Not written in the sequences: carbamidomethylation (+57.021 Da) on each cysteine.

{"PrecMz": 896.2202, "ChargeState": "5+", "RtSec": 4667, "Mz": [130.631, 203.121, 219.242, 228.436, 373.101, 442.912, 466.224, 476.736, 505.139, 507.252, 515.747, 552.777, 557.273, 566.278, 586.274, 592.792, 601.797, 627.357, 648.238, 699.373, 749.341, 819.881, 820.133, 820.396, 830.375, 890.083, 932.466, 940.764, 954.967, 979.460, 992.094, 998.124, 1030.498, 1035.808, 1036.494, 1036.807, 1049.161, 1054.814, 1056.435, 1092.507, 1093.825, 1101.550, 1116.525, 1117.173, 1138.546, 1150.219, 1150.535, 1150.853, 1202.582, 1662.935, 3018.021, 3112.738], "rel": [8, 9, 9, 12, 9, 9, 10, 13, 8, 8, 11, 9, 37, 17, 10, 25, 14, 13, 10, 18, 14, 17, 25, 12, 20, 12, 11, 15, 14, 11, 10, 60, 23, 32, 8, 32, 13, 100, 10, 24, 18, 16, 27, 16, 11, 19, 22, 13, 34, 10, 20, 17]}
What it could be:
1. ALCDRDVTVTAIGIGDMFHETHESEN[+0.9840]LYSIACDKPQQVR - more likely than not, 75%
2. other - less likely, 25%
Fragment annotation: 466.224 -> b8++ | 507.252 -> y8-NH3++ | 515.747 -> b9++ | 557.273 -> b10-H2O++ | 566.278 -> b10++ | 592.792 -> b11-H2O++ | 601.797 -> b11++ | 627.357 -> y5+ | 820.396 -> b16-H2O++ | 830.375 -> b7+ | 940.764 -> y23+++ | 954.967 -> y16++ | 998.124 -> y25+++ | 1030.498 -> b9+ | 1035.808 -> y26+++ | 1054.814 -> y27+++ | 1092.507 -> y28+++ | 1101.550 -> y9+ | 1138.546 -> y19++ | 1202.582 -> b11+

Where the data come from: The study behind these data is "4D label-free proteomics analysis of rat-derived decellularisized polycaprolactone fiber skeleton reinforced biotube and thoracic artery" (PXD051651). Sample origin: Rattus norvegicus. Sample conditions: material: decellularized polycaprolactone fiber reinforced biotube. The proteins were cleaved with trypsin. Mass spectrometer Orbitrap Fusion, fragmentation HCD.